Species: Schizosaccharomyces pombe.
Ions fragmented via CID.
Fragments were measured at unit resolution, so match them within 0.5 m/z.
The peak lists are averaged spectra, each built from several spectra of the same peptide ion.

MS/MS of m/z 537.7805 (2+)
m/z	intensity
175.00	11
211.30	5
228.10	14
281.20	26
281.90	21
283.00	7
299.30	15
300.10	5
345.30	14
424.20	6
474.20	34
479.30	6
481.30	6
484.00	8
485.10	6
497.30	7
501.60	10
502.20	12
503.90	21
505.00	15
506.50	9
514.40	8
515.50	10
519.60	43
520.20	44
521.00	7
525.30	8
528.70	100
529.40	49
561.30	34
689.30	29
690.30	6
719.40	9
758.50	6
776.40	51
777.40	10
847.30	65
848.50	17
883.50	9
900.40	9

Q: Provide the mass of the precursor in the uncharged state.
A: The expression (m/z − 1.00728) × 2 evaluates to 1073.546 Da.

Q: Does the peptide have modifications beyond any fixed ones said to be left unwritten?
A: None.

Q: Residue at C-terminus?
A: Residue: arginine (R).

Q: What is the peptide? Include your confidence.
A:
- LNASQSEAVR	0.99

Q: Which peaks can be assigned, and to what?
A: y1 (175.00); y4 (474.20); y5 (561.30); y6 (689.30); y7 (776.40); y8 (847.30); y8(2+) (424.20); y9(2+) (481.30); b2 (228.10); b3 (299.30); b9 (900.40); b5-NH3 (497.30); b3-H2O or y5(2+) (281.20); y3 or y6(2+) (345.30); parent-H2O(2+) (528.70); y6 13C (690.30); y7 13C (777.40)